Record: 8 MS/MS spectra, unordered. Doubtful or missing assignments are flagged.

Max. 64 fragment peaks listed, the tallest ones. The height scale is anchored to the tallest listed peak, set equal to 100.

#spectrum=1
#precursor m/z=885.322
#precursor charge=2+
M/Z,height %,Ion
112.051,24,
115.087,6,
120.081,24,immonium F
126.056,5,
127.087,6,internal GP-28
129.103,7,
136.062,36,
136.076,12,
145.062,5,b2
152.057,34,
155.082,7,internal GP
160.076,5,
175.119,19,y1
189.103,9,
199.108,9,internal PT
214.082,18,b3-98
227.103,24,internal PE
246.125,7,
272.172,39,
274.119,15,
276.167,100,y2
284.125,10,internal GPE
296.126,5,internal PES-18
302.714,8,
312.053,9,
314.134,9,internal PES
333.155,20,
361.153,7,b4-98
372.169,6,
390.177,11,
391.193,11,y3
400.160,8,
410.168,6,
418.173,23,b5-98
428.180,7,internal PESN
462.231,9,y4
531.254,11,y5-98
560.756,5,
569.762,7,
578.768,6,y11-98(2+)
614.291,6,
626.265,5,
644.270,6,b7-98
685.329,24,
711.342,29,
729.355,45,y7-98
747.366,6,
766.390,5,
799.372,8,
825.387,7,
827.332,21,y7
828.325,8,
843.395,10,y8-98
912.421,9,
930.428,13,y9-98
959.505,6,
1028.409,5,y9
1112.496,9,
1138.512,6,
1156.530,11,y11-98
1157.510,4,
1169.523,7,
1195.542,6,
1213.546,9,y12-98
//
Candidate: SGS[Phospho]FGPESNPTS[Phospho]ADTR (75%) or S[Phospho]GSFGPESNPTS[Phospho]ADTR (15%) or SGS[Phospho]FGPESNPT[Phospho]SADTR (5%)
Species: Neurospora crassa
Neutral mass: 1768.629 Da

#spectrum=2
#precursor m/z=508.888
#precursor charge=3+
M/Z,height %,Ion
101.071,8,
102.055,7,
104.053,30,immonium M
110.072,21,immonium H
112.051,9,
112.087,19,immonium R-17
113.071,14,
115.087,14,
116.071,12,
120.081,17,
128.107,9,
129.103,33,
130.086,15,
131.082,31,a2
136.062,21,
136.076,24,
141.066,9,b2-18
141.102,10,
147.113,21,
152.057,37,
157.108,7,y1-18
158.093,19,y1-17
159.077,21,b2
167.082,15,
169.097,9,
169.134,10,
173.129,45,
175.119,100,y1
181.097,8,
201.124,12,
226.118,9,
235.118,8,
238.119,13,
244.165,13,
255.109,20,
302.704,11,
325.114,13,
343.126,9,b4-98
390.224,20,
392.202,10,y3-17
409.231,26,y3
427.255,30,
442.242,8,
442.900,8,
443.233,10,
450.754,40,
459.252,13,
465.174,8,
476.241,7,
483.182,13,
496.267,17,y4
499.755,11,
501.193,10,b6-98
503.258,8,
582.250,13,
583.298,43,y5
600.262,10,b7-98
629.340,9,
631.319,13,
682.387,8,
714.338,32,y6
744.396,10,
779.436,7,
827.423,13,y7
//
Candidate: SAS[Phospho]DGTVLMSSPHR (60%) or S[Phospho]ASDGTVLMSSPHR (25%) or SASDGT[Phospho]VLMSSPHR (10%)
Species: Neurospora crassa
Neutral mass: 1523.642 Da

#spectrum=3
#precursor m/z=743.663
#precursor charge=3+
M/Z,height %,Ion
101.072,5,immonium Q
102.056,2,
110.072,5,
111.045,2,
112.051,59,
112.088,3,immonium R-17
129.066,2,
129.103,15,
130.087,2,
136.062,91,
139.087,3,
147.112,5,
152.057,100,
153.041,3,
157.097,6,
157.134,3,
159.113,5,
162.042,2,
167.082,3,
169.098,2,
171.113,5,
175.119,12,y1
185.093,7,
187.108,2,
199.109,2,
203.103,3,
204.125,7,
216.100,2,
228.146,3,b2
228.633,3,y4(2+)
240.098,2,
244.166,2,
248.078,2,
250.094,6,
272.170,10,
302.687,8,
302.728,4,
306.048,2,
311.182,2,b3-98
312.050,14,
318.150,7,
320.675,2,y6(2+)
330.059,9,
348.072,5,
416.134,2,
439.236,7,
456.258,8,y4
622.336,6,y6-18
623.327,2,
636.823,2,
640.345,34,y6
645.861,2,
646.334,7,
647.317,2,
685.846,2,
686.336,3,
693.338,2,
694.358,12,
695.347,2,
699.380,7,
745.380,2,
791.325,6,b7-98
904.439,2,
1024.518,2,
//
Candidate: RAT[Phospho]QQGS[Phospho]PTSTSGAVPSPPSR (35%) or RAT[Phospho]QQGSPTSTS[Phospho]GAVPSPPSR (10%) or RATQQGS[Phospho]PTSTS[Phospho]GAVPSPPSR (10%) or RAT[Phospho]QQGSPTST[Phospho]SGAVPSPPSR (10%) or another sequence or form (35%)
Neutral mass: 2227.967 Da

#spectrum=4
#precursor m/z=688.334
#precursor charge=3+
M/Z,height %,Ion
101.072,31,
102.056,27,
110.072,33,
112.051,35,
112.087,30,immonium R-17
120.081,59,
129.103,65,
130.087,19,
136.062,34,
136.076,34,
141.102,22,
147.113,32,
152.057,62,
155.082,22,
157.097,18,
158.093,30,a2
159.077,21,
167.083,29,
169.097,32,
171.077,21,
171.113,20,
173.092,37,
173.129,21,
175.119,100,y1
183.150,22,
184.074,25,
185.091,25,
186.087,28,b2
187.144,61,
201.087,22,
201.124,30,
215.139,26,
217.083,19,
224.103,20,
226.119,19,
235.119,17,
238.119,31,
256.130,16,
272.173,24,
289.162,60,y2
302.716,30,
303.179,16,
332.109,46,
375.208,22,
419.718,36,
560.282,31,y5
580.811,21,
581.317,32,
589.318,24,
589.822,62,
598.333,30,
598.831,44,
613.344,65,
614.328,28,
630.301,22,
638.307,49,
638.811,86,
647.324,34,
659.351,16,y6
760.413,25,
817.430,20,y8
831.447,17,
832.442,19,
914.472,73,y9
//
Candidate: NATAGAAGIGS[Phospho]VVPSAVGVDNR (50%) or NAT[Phospho]AGAAGIGSVVPSAVGVDNR (40%)
Species: Neurospora crassa
Neutral mass: 2061.980 Da

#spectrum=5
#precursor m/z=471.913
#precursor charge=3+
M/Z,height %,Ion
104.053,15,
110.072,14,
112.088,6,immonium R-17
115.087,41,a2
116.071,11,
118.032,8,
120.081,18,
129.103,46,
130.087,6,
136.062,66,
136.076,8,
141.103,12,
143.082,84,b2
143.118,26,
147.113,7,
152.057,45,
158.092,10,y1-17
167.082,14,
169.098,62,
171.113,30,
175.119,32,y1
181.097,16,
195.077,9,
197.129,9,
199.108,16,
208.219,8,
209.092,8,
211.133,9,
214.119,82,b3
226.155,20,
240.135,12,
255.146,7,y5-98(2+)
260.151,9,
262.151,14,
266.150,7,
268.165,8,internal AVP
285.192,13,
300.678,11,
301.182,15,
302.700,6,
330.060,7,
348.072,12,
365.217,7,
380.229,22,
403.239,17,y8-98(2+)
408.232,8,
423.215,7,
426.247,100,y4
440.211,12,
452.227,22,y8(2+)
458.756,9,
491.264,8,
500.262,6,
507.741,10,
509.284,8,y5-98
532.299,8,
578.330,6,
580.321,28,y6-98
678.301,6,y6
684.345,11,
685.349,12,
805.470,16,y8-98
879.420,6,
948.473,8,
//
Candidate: AAAVPTPKAT[Phospho]PPGR (99%)
Species: Neurospora crassa
Neutral mass: 1412.717 Da
Order not shown by the fragments: V4-T6, P7-K8, A9-T10, P11-G13

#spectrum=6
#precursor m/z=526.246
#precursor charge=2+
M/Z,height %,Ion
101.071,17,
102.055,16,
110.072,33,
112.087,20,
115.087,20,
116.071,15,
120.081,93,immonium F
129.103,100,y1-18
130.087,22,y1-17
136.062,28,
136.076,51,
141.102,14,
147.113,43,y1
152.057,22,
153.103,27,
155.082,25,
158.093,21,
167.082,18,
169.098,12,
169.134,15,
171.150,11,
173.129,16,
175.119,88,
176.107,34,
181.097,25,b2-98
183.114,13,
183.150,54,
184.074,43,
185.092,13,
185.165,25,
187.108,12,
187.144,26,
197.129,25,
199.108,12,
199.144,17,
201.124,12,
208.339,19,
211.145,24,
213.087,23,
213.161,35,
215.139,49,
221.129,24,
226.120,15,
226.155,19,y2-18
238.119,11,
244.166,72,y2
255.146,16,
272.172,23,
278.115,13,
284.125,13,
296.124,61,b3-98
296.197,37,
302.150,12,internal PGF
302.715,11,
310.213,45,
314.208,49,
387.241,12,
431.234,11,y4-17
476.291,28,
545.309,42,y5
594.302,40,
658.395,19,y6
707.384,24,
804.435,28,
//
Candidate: T[Phospho]PDLPGFPK (99%)
Species: Neurospora crassa
Neutral mass: 1050.477 Da
Order not shown by the fragments: T1-D3, P5-F7

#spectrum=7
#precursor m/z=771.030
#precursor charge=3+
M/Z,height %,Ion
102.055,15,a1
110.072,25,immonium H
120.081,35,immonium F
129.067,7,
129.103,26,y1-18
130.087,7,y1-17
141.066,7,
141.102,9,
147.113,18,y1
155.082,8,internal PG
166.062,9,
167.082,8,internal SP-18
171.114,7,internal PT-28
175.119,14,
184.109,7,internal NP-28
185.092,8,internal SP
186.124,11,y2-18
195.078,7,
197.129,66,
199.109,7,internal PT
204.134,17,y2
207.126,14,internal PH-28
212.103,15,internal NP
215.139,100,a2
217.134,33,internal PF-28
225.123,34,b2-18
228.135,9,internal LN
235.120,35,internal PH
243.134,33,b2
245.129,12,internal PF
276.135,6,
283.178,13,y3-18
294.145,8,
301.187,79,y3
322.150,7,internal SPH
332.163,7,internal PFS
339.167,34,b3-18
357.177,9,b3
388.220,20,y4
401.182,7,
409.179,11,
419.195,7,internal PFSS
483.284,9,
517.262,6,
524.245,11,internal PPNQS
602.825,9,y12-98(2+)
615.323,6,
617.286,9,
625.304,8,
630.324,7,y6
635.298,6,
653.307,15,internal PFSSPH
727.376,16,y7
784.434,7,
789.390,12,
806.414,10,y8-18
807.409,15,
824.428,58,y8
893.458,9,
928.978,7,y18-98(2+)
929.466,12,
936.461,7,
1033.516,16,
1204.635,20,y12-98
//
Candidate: ELNPFSSPHPTLS[Phospho]PPNQSPGK (90%) or ELNPFSSPHPT[Phospho]LSPPNQSPGK (5%)
Species: Neurospora crassa
Neutral mass: 2310.068 Da
Order not shown by the fragments: E1-L2, P4-S13, N16-Q17

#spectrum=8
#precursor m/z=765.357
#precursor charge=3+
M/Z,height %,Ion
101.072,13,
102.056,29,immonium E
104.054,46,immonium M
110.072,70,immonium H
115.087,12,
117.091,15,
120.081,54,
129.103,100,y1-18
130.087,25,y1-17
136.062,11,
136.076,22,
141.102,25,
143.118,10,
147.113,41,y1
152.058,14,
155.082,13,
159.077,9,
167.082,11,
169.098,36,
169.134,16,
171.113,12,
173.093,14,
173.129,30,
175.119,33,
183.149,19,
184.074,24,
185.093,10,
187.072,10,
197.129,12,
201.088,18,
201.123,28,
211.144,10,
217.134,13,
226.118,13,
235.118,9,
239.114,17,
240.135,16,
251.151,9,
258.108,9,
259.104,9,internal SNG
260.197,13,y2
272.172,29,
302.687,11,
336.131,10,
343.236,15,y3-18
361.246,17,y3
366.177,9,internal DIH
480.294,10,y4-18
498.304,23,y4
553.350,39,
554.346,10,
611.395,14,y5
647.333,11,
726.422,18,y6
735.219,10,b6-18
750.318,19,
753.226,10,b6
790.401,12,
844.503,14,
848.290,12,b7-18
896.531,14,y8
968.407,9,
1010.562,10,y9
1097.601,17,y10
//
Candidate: MTS[Phospho]HESIMSLSNGLDIHTLK (45%) or MT[Phospho]SHESIMSLSNGLDIHTLK (35%) or MTSHES[Phospho]IMSLSNGLDIHTLK (10%)
Species: Neurospora crassa
Neutral mass: 2293.049 Da

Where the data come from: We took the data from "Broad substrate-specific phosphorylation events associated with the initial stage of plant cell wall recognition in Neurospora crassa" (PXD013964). The specimen is from Neurospora crassa. The peptides result from digestion with trypsin. MS instrument: Q Exactive.